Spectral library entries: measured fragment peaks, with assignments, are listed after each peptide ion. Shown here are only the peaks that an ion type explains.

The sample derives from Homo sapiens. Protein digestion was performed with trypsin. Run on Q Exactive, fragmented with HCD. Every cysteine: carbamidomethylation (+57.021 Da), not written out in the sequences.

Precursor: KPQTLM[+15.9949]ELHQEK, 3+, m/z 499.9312
129.102 | 100% "y1-H2O"
541.271 | 45% "y4"
110.072 | 44% "Imm-H"
147.113 | 36% "y1"
130.086 | 27% "y1-NH3"
101.071 | 25% "Imm-Q"
685.339 | 23% "y11^2+"
478.598 | 22% "prec-CH4SO^3+"
102.056 | 21% "Imm-E"
455.263 | 19% "b4"
653.341 | 19% "y11-CH4SO^2+"
271.141 | 18% "y4^2+"
457.230 | 16% "y11^3+"
387.188 | 16% "y3-NH3"
568.346 | 14% "b5"
493.921 | 13% "prec-H2O^3+"
844.427 | 12% "b7"
654.359 | 12% "y5"
438.237 | 12% "b4-NH3"
386.205 | 12% "y3-H2O"
258.145 | 11% "y2-H2O"
676.839 | 10% "y11-NH3^2+"
676.333 | 10% "b11^2+"
1144.555 | 10% "y9"
226.155 | 10% "b2"
404.213 | 10% "y3"
437.251 | 10% "b4-H2O"
783.396 | 9% "y6"
276.157 | 8% "y2"
465.722 | 7% "y7^2+"
P(correct): 0.99

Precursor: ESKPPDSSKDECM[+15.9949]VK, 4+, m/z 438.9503
129.103 | 100% "y1-H2O"
424.220 | 48% "b4-H2O"
550.243 | 23% "y9^2+"
327.166 | 19% "b3-H2O"
797.315 | 18% "y6"
147.113 | 14% "y1"
607.755 | 14% "y10^2+"
733.320 | 14% "y6-CH4SO"
310.139 | 11% "internal-PPD"
216.135 | 8% "internal-SK"
704.810 | 8% "y12^2+"
518.242 | 7% "y9-CH4SO^2+"
463.209 | 7% "y7^2+"
682.286 | 6% "y5"
393.217 | 6% "y3"
213.087 | 6% "internal-PD"
198.124 | 6% "internal-SK-H2O"
656.281 | 5% "y11^2+"
329.219 | 5% "y3-CH4SO"
418.191 | 5% "internal-DSSK"
130.086 | 4% "y1-NH3"
P(correct): 0.99

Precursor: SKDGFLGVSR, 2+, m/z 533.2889
850.441 | 100% "y8"
120.081 | 86% "Imm-F"
735.416 | 53% "y7"
175.119 | 32% "y1"
216.134 | 24% "b2"
531.325 | 23% "y5"
418.240 | 22% "y4"
489.772 | 16% "y9^2+"
331.161 | 14% "b3"
787.394 | 13% "b8-NH3"
678.395 | 13% "y6"
199.108 | 12% "b2-NH3"
198.124 | 8% "b2-H2O"
320.124 | 5% "internal-DGF"
158.092 | 5% "y1-NH3"
262.150 | 5% "y2"
832.429 | 5% "y8-H2O"
244.130 | 4% "internal-GVS"
313.151 | 4% "b3-H2O"
226.119 | 4% "internal-GVS-H2O"
514.303 | 4% "y5-NH3"
524.286 | 3% "prec-H2O^2+"
112.088 | 3% "Imm-R-NH3"
245.125 | 3% "y2-NH3"
361.222 | 3% "y3"
101.108 | 3% "Imm-K"
P(correct): 0.99

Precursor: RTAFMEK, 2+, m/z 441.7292
129.102 | 100% "y1-H2O"
476.262 | 72% "b4"
130.086 | 72% "y1-NH3"
147.113 | 70% "y1"
607.302 | 60% "b5"
708.351 | 52% "a6"
736.346 | 51% "b6"
579.306 | 46% "a5"
258.145 | 35% "y2-H2O"
102.055 | 35% "Imm-E"
104.053 | 32% "Imm-M"
448.266 | 18% "a4"
120.081 | 17% "Imm-F"
276.156 | 16% "y2"
329.193 | 9% "b3"
432.721 | 8% "prec-H2O^2+"
590.276 | 7% "b5-NH3"
459.233 | 5% "b4-NH3"
718.333 | 4% "b6-H2O"
261.090 | 3% "internal-ME"
112.088 | 3% "Imm-R-NH3"
312.167 | 3% "b3-NH3"
P(correct): 0.95

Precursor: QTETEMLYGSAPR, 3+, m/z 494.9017
136.076 | 100% "Imm-Y"
487.262 | 51% "y5"
650.325 | 44% "y6"
255.146 | 22% "y2-NH3"
175.119 | 21% "y1"
104.053 | 19% "Imm-M"
589.248 | 9% "b5"
102.055 | 8% "Imm-E"
469.252 | 8% "y5-H2O"
207.112 | 8% "y4-NH3^2+"
430.241 | 8% "y4"
571.228 | 7% "b5-H2O"
213.088 | 6% "b2-NH3"
101.071 | 6% "a1"
702.273 | 5% "b6-H2O"
763.406 | 5% "y7"
343.211 | 5% "y3"
272.173 | 5% "y2"
P(correct): 0.99